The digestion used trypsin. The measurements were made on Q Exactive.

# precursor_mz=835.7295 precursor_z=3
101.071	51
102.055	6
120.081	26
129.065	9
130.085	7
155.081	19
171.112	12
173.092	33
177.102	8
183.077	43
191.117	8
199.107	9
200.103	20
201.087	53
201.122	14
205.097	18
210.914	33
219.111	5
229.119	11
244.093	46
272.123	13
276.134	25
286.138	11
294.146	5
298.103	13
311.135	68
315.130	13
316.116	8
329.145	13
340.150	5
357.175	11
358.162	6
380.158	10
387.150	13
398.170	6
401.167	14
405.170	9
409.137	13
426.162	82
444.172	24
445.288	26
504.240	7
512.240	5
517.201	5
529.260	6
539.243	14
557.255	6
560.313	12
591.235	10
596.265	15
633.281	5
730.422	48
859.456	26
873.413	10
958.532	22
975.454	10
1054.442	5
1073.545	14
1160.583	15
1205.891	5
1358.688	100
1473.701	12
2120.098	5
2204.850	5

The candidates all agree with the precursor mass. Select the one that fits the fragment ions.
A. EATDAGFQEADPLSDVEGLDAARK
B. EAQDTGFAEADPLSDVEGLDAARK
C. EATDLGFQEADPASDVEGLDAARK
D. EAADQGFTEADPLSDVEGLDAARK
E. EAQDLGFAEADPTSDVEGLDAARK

E
The matched b and y ions number 8 for A, 10 for B, 8 for C, 10 for D and 13 for E.

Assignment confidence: 99%
Matched peaks: immonium Q 101.071 | a1 102.055 | immonium F 120.081 | y1-NH3 130.085 | int. LG 171.112 | a2 173.092 | int. GF-CO 177.102 | b2-H2O 183.077 | int. FA-CO 191.117 | int. PT 199.107 | int. AQ 200.103 | b2 201.087 | int. DL-CO 201.122 | int. GF 205.097 | int. FA 219.111 | int. DL 229.119 | int. QD 244.093 | int. AEA 272.123 | int. GFA 276.134 | int. DLG 286.138 | int. EAD-H2O 298.103 | b3-H2O 311.135 | int. AQD 315.130 | int. EAD 316.116 | b3 329.145 | int. QDL 357.175 | int. AEAD 387.150 | int. DPTS 401.167 | b4-H2O 426.162 | b4 444.172 | y4 445.288 | a5 529.260 | b5-H2O 539.243 | b5 557.255 | y5 560.313 | b6-H2O 596.265 | y7 730.422 | y8 859.456 | y9 958.532 | y10 1073.545 | y11 1160.583 | y13 1358.688 | y14 1473.701